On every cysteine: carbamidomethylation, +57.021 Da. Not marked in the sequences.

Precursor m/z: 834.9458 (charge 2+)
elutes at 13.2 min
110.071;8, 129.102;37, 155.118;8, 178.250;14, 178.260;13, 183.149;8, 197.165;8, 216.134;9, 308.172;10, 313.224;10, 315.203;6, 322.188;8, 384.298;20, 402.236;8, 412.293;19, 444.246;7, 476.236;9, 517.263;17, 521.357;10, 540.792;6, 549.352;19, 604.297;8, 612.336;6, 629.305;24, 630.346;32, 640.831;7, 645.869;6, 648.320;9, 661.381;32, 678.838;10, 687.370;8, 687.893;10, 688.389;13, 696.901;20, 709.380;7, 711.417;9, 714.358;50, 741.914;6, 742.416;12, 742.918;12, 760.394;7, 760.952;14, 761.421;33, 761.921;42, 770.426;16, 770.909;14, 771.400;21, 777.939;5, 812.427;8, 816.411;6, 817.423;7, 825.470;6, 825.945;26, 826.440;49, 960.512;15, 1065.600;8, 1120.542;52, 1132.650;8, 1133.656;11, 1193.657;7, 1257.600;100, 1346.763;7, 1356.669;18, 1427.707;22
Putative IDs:
1) KIAVHCTVRGAKAEE [very strong]
Chemical formula: C70H121N23O22S | Calculated monoisotopic mass: 1667.8777 Da | Bond coverage: 11 of 14 | Organism: Homo sapiens
What each peak is: {"H immonium": 110.071, "int(AVH)": 308.172, "b(3)": 313.224, "a(4)": 384.298, "b(4)": 412.293, "y(4)": 476.236, "a(5)": 521.357, "b(5)": 549.352, "y(6)": 604.297, "y(11)++": 629.305, "b(12)++": 661.381, "y(12)++": 678.838, "b(13)-H2O++": 687.893, "b(13)-NH3++": 688.389, "b(13)++": 696.901, "b(6)": 709.380, "y(13)++": 714.358, "y(7)": 760.394, "b(14)++": 761.421, "b(14)++ isotope": 761.921, "precursor-H2O++": 825.945, "precursor-NH3++": 826.440, "y(9)": 960.512, "b(9)": 1065.600, "y(10)": 1120.542, "b(11)": 1193.657, "y(11)": 1257.600, "y(12)": 1356.669, "y(13)": 1427.707}

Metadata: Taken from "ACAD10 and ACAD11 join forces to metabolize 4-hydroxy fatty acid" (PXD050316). Organism: Homo sapiens. Recorded for this sample: material: cell lysate affinity pull-down; extract: anti-HA pull-down. The protease here was Glu-C. For these measurements the instrument was Orbitrap Fusion Lumos and fragmentation was done by HCD.